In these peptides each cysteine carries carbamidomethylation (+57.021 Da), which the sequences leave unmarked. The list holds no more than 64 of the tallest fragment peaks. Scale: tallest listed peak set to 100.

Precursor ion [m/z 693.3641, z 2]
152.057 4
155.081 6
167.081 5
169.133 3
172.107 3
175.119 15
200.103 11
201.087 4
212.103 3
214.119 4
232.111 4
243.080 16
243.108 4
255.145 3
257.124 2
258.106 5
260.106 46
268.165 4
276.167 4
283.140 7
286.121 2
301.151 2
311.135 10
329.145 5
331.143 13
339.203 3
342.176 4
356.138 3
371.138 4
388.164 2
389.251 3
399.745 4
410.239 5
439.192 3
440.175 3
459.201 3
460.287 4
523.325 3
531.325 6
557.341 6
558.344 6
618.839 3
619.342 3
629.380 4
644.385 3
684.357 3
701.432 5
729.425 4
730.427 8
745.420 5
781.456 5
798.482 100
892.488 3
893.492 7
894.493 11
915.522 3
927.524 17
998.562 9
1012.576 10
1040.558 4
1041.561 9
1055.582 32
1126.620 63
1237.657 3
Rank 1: MQAGAEPGLAAITR (99%)
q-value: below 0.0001
Peak assignments: 798.482 (y(8)), 1126.620 (y(12)), 260.106 (b(2)), 1055.582 (y(11)), 927.524 (y(9)), 243.080 (b(2)-NH3), 175.119 (y(1)), 331.143 (b(3)), 200.103 (internal QA), 998.562 (y(10)), 155.081 (internal PG), 531.325 (y(5)), 410.239 (internal PGLAA), 329.145 (internal AGAE), 701.432 (y(7)), 781.456 (y(8)-NH3), 258.106 (internal GAE), 232.111 (a(2)), 460.287 (y(4)), 371.138 (b(4)-NH3), 201.087 (internal AE), 268.165 (internal PGL), 276.167 (y(2)), 399.745 (y(8)²⁺), 339.203 (internal PGLA), 619.342 (y(13)-H2O²⁺ iso1), 389.251 (y(3)), 523.325 (internal PGLAAI), 172.107 (internal QA-CO), 1237.657 (y(13)-NH3), 684.357 (prec-H2O²⁺), 459.201 (b(5)), 618.839 (y(13)-H2O²⁺), 257.124 (internal QAG), 388.164 (b(4))
Probable co-eluting peptide: QMNPGLTSIATPR (2+), giving 557.341 (y(5)), 745.420 (y(7)), 915.522 (y(9)), 1012.576 (y(10))

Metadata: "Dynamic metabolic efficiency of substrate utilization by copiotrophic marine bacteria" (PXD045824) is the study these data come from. Species listed for the study: Alteromonas macleodii and Ruegeria pomeroyi DSS-3. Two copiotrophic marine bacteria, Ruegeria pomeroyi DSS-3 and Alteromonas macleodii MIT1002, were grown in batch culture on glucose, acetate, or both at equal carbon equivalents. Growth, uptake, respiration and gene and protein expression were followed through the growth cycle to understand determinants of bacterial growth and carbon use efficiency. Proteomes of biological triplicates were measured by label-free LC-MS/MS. The proteins had been digested by trypsin. Spectrometer: Orbitrap Fusion.